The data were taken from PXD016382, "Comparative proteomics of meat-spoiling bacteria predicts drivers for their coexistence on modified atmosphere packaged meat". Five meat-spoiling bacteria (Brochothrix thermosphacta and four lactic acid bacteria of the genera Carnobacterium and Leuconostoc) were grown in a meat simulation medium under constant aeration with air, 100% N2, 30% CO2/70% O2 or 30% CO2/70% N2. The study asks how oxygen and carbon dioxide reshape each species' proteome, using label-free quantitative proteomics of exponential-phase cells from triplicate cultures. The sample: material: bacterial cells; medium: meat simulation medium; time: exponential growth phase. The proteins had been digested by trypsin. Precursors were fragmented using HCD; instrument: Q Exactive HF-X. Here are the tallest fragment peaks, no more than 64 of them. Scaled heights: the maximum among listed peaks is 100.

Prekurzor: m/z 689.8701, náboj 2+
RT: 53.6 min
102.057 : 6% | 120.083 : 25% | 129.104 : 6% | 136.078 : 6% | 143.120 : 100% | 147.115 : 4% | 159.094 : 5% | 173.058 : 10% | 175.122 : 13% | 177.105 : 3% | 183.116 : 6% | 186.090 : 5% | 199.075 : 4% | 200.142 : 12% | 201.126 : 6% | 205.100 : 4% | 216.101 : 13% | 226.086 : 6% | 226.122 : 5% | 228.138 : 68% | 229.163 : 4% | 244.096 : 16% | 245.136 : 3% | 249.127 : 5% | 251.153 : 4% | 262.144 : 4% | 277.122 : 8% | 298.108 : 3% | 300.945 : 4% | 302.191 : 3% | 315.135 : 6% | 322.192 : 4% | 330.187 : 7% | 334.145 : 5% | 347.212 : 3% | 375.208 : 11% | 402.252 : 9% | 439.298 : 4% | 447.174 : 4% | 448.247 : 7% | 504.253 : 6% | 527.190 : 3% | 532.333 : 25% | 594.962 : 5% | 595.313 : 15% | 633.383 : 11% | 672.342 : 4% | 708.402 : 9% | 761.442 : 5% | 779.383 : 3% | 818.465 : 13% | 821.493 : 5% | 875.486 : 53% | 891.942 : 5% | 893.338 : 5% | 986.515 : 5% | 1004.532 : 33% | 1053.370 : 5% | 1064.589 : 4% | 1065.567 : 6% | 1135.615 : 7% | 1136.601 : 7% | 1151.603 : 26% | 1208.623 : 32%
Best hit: [+57.0215]-LGFEGGQTPLFR
Confidence: 85%
Also possible: something else, 15%
PTMs: carbamidomethylation on the N-terminus
Molecular formula: C63H95N17O18
Calculated mass: 1377.7041 Da
Precursor mass error: +15.6 ppm
Intensity explained: 71%
Bond coverage: 10 of 11
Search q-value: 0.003
Measured neutral mass: 1377.726 Da
Order not fixed by the main ion series: P9-L10
Peaks accounted for:
102.057 : 6% "Imm-E" | 120.083 : 25% "Imm-F" | 129.104 : 6% "unknown" | 136.078 : 6% "unknown" | 143.120 : 100% "a1" | 147.115 : 4% "unknown" | 159.094 : 5% "unknown" | 173.058 : 10% "unknown" | 175.122 : 13% "y1" | 177.105 : 3% "GF-CO internal" | 183.116 : 6% "unknown" | 186.090 : 5% "GQ internal" | 199.075 : 4% "unknown" | 200.142 : 12% "a2" | 201.126 : 6% "unknown" | 205.100 : 4% "GF internal" | 216.101 : 13% "unknown" | 226.086 : 6% "EGG-H2O internal" | 226.122 : 5% "unknown" | 228.138 : 68% "b2" | 229.163 : 4% "unknown" | 244.096 : 16% "EGG internal" | 245.136 : 3% "unknown" | 249.127 : 5% "FE-CO internal" | 251.153 : 4% "unknown" | 262.144 : 4% "unknown" | 277.122 : 8% "FE internal" | 298.108 : 3% "unknown" | 300.945 : 4% "unknown" | 302.191 : 3% "unknown" | 315.135 : 6% "unknown" | 322.192 : 4% "y2" | 330.187 : 7% "unknown" | 334.145 : 5% "GFE internal" | 347.212 : 3% "a3" | 375.208 : 11% "b3" | 402.252 : 9% "unknown" | 439.298 : 4% "unknown" | 447.174 : 4% "unknown" | 448.247 : 7% "unknown" | 504.253 : 6% "b4" | 527.190 : 3% "unknown" | 532.333 : 25% "y4" | 594.962 : 5% "unknown" | 595.313 : 15% "unknown" | 633.383 : 11% "y5" | 672.342 : 4% "unknown" | 708.402 : 9% "unknown" | 761.442 : 5% "y6" | 779.383 : 3% "unknown" | 818.465 : 13% "y7" | 821.493 : 5% "unknown" | 875.486 : 53% "y8" | 891.942 : 5% "unknown" | 893.338 : 5% "unknown" | 986.515 : 5% "y9-H2O" | 1004.532 : 33% "y9" | 1053.370 : 5% "unknown" | 1064.589 : 4% "unknown" | 1065.567 : 6% "unknown" | 1135.615 : 7% "unknown" | 1136.601 : 7% "unknown" | 1151.603 : 26% "y10" | 1208.623 : 32% "y11"